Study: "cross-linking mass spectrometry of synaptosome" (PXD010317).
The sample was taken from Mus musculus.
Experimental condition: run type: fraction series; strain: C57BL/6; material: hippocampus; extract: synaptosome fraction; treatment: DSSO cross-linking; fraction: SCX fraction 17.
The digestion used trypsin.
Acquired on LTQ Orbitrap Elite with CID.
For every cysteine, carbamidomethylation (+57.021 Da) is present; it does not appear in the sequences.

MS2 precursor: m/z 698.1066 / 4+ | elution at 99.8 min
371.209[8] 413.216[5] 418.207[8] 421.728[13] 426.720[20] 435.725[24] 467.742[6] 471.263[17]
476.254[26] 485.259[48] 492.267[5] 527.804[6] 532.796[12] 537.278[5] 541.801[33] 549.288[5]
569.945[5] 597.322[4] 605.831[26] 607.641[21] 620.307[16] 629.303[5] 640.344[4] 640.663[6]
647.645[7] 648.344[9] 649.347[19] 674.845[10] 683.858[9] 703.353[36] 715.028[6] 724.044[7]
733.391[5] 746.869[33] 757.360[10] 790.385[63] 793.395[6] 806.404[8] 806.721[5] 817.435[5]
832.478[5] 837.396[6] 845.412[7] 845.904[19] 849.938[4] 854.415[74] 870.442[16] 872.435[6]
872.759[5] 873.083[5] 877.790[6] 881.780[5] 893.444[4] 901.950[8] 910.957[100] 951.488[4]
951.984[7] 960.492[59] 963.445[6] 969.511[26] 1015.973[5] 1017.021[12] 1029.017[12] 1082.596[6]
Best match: GTGREQQIVIQSSGGLSKDDIENMVK [almost certain, 99%]
Modifications: none | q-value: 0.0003 | Source protein: Stress-70 protein, mitochondrial (Hspa9, P38647) | Organism: Mus musculus | Stretches of unproven order: G1-T2, G3-Q6, G15-S17, E22-V25
Peak identities:
m/z 426.720: b8-H2O++
m/z 435.725: b8++
m/z 476.254: b9-H2O++
m/z 485.259: b9++
m/z 532.796: b10-H2O++
m/z 541.801: b10++
m/z 569.945: y16+++
m/z 597.322: b11-NH3++
m/z 605.831: b11++
m/z 607.641: y17+++
m/z 620.307: y5
m/z 629.303: b6
m/z 640.344: b12-H2O++
m/z 640.663: y18+++
m/z 649.347: b12++
m/z 674.845: y12++
m/z 683.858: b13-H2O++
m/z 703.353: y13++
m/z 724.044: b21+++
m/z 733.391: y6
m/z 746.869: y14++
m/z 757.360: b7
m/z 790.385: y15++
m/z 845.412: y16-H2O++
m/z 845.904: y16-NH3++
m/z 849.938: b17++
m/z 854.415: y16++
m/z 870.442: b8
m/z 877.790: y24+++
m/z 881.780: b25+++
m/z 901.950: y17-H2O++
m/z 910.957: y17++
m/z 951.984: y18-NH3++
m/z 960.492: y18++
m/z 963.445: y8
m/z 969.511: b9
m/z 1029.017: b20++
m/z 1082.596: b10